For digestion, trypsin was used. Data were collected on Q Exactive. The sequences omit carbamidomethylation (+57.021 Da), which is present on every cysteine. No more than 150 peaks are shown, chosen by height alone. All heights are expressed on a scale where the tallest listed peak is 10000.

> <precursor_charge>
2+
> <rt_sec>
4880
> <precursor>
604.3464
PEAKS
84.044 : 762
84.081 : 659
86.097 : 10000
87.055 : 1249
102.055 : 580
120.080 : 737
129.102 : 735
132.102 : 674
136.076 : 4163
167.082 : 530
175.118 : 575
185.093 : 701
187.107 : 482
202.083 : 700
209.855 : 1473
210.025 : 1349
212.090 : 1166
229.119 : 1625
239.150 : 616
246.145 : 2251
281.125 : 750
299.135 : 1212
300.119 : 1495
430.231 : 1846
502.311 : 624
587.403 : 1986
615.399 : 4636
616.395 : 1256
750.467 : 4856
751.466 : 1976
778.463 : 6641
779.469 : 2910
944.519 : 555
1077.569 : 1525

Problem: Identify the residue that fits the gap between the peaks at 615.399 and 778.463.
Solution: Gap 163.064: tyrosine (Y), residue mass 163.063.

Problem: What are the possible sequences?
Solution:
1. VRVFLYPSNI [99%]

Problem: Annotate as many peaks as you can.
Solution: immonium L/I (86.097); immonium N (87.055); immonium F (120.080); y1 (132.102); immonium Y (136.076); PS-18 internal (167.082); PS internal (185.093); SN internal (202.083); y2-17 (229.119); b2-17 (239.150); y2 (246.145); PSN-18 internal (281.125); PSN internal (299.135); y4 (430.231); b4 (502.311); a5 (587.403); b5 (615.399); a6 (750.467); a6 13C (751.466); b6 (778.463); b6 13C (779.469)